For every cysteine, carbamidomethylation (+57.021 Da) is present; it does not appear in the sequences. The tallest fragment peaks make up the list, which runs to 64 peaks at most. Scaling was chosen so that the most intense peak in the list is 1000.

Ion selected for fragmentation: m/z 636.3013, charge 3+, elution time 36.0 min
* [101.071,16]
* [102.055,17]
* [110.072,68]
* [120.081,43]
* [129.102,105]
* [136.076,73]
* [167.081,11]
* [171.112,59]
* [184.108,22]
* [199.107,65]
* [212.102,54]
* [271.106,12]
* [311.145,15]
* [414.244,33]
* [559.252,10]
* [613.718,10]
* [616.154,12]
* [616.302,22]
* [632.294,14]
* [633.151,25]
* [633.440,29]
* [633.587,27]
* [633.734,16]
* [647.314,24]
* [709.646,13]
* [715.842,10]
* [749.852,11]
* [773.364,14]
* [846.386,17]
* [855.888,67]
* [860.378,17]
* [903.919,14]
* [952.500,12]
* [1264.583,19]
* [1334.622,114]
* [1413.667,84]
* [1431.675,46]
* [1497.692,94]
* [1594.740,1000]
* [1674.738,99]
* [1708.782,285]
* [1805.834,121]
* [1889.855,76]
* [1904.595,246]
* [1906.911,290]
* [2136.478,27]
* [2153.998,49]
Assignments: {"647.314": "y(5)+", "632.294": "y(10)++", "1334.622": "y(11)+", "1497.692": "y(12)+", "1594.740": "y(13)+", "1708.782": "y(14)+", "1805.834": "y(15)+", "199.107": "b(2)+", "846.386": "y(14)-NH3++", "171.112": "a(2)+", "184.108": "internal PN-CO", "212.102": "internal PN", "101.071": "imm(Q)", "136.076": "imm(Y)"}
Candidates, best first:
#1 TPNPYANQRSMPRPDY (0.90)
Modifications: none | Formula: C82H123N25O26S | Theoretical neutral mass: 1905.8792 Da | Precursor error: +1.5 ppm | Matched intensity: 56% | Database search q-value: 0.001 | Protein match: Mucin-13 (Muc13, P19467) | Neutral mass: 1905.882 Da

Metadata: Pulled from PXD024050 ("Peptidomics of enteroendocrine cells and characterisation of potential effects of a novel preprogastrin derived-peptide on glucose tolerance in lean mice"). Species of origin: Mus musculus. The peptides were not produced by a protease digestion step. The instrument was Q Exactive.